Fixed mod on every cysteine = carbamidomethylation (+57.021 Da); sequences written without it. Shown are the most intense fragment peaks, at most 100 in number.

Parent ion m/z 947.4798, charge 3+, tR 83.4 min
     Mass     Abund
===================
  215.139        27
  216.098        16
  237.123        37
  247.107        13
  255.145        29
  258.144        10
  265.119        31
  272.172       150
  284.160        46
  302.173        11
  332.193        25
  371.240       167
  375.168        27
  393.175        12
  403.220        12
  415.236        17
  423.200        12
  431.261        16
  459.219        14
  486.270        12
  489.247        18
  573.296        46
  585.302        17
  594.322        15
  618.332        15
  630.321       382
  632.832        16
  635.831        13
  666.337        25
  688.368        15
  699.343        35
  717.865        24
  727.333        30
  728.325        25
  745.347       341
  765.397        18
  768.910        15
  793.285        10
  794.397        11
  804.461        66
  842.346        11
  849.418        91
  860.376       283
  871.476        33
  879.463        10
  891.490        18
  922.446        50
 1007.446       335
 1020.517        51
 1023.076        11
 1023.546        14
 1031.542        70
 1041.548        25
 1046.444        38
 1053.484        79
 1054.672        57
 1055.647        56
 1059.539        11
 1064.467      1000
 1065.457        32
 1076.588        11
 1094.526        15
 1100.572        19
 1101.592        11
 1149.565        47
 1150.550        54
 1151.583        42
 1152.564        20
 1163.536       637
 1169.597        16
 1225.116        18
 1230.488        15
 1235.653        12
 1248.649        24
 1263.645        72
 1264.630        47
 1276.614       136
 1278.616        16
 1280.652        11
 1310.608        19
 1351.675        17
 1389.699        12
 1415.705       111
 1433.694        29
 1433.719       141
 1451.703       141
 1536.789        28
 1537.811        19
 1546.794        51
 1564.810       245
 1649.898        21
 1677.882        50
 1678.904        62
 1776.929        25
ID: YTQSGGVRPFGISTLIVGFDN[Deamidated]GSDVPR
Match probability: 99%
Could also be: none in contention
PTMs: deamidation on N21 | Formula: C126H194N34O41 | Error: +1.2 ppm | Intensity explained: 76% | Cleavages seen: 17 of 26 | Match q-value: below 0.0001 | Protein: Proteasome component PRE6 (SMACR_02203, A0A8S8ZSW6) | Protein positions: 69-95 | Species: Sordaria macrospora
Peak identities:
* 215.139 = internal TL
* 216.098 = internal QS
* 237.123 = a2
* 247.107 = b2-H2O
* 255.145 = y2-NH3
* 258.144 = internal GIS
* 265.119 = b2
* 272.172 = y2
* 284.160 = internal IST-H2O
* 302.173 = internal IST
* 371.240 = y3
* 375.168 = b3-H2O
* 393.175 = b3
* 415.236 = internal PFGI
* 486.270 = y4
* 573.296 = y5
* 630.321 = y6
* 717.865 = b14-NH3++
* 727.333 = y7-H2O
* 728.325 = y7-NH3
* 745.347 = y7
* 849.418 = b8
* 860.376 = y8
* 1007.446 = y9
* 1046.444 = y10-H2O
* 1064.467 = y10
* 1150.550 = b11
* 1163.536 = y11
* 1235.653 = a12
* 1263.645 = b12
* 1276.614 = y12
* 1389.699 = y13
* 1433.719 = b14-H2O
* 1451.703 = b14
* 1546.794 = b15-H2O
* 1564.810 = b15
* 1649.898 = a16
* 1677.882 = b16

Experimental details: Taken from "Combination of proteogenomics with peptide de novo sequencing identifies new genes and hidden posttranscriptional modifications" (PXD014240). The sample is from Sordaria macrospora. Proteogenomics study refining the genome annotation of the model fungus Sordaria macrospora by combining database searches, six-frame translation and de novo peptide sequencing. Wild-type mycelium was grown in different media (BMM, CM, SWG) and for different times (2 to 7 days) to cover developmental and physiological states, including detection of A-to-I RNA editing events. Protease for the digest: trypsin.